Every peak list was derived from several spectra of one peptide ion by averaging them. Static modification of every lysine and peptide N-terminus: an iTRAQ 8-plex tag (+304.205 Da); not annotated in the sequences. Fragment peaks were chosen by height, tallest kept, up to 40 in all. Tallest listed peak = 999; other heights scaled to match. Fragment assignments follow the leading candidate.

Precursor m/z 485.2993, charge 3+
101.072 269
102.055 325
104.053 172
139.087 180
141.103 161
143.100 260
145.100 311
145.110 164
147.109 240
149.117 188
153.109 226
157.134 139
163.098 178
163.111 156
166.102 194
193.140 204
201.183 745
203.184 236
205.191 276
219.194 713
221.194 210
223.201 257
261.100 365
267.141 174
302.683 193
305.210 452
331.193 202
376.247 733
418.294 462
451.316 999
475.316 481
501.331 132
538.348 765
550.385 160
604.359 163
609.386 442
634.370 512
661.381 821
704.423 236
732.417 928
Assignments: E immonium = 102.055, tag ion = 305.210, b1 = 376.247, y1 = 451.316, b2 = 475.316, y2 = 538.348, b3 = 604.359, y3 = 609.386, b4 = 661.381, a5 = 704.423, b5 = 732.417
Likeliest peptide: AVEGALASK
How sure: very strong
Modified residues: only the fixed ones; Molecular formula: C50[13C]14H112N16[15N]2O19; Share of listed intensity explained: 45%; Bonds covered: 8 of 8; From protein: Succinate-semialdehyde dehydrogenase [NADP(+)] GabD (gabD, P25526); Protein positions: 273-281

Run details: The specimen is from Escherichia coli. Peptide fragmentation: HCD.